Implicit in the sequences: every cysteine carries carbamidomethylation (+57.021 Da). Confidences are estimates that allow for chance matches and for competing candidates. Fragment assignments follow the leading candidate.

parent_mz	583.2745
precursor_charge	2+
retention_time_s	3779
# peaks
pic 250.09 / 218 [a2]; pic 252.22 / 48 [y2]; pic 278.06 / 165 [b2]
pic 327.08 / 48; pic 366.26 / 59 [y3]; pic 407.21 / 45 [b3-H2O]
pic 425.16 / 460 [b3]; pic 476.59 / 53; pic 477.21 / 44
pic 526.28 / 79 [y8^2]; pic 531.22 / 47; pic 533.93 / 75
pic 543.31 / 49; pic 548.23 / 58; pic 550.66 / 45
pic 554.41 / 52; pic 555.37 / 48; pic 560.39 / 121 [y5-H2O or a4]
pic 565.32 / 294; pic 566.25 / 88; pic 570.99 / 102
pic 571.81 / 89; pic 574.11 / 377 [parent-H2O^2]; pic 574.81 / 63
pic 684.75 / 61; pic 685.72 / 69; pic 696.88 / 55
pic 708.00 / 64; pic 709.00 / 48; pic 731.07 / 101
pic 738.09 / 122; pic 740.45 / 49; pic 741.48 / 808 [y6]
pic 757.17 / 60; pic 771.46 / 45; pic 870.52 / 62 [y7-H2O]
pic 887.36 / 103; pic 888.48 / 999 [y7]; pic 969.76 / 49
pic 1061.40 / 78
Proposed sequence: NYFYPDNPK(+8) - very strong
PTMs: a heavy SILAC label on K9; Formula: C49[13C]6H72N10[15N]2O16; Cleavages seen: 5 of 8; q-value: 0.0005; Protein: Aspartyl/glutamyl-tRNA(Asn/Gln) amidotransferase subunit B (gatB, A6QIC7); Location: 80-88; Precursor neutral mass: 1164.534 Da; Stretches of unproven order: Y4-D6, P8-K9

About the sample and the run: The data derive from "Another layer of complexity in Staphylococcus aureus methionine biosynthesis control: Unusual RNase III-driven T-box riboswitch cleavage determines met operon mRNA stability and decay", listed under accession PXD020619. Taxon: Staphylococcus aureus subsp. aureus str. Newman. Enzyme: trypsin. Tandem mass spectra were obtained by CID. Low-resolution MS/MS; allow 0.5 m/z on fragment masses.